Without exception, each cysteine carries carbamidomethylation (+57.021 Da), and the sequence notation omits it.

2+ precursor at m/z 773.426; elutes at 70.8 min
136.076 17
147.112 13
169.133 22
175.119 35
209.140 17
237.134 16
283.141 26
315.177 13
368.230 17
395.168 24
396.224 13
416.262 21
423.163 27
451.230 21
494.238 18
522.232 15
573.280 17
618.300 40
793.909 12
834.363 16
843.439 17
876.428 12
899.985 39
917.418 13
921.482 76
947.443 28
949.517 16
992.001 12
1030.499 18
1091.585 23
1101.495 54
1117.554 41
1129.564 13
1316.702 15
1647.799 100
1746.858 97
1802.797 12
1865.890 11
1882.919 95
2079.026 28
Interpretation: TKPQGLPWASGLYK
Probability: 0.90
PTMs: none
Elemental formula: C73H112N18O19
Share of listed intensity explained: 13%
Backbone bonds with an ion: 4 of 13
Precursor neutral mass: 1544.837 Da
Assigned peaks: {"136.076": "imm(Y)", "147.112": "y1", "921.482": "y8", "1091.585": "y10", "1316.702": "y12"}

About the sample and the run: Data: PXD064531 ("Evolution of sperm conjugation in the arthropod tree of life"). The digesting enzyme was trypsin. Source instrument: Orbitrap Fusion Lumos.